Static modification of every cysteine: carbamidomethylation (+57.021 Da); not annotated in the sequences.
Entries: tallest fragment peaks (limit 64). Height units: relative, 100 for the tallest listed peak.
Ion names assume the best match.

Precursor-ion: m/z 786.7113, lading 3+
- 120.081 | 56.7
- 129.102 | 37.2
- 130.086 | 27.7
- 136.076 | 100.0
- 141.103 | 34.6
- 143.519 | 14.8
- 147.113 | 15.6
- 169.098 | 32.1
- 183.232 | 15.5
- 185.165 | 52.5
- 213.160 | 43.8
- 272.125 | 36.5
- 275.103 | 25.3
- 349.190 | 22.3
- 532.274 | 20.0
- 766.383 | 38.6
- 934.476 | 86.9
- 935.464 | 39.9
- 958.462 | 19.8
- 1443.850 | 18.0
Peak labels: 120.081 (imm. F) | 129.102 (y1-H2O) | 130.086 (y1-NH3) | 136.076 (imm. Y) | 141.103 (internal PA-CO) | 147.113 (y1) | 169.098 (internal PA) | 185.165 (a2) | 213.160 (b2) | 272.125 (internal DGV) | 349.190 (y3) | 532.274 (b5) | 766.383 (y7) | 934.476 (y9)
Leading candidate: VLFDGVVEYEDGTPATTSQMAK
Match probability: 90%
Modifications: none | Molecular formula: C103H160N24O37S | Monoisotopic mass: 2357.1097 Da | Mass error: +1.0 ppm | Bond coverage: 6 of 21 | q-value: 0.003 | From protein: quinol--cytochrome-c reductase (CYT1, A0A229WGW4) | Location: 238-259 | Species: Aspergillus fumigatus | Neutral mass: 2357.112 Da | Order not shown by the fragments: V1-L2, F3-G5, V6-T13, P14-A15, T16-Q19, M20-A21

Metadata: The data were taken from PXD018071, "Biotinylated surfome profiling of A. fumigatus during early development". The sample originates from Aspergillus fumigatus CEA10. Conditions of this sample: strain: CEA10; extract: SDS buffer extract. Cleavage enzyme: trypsin. Acquired on Q Exactive HF.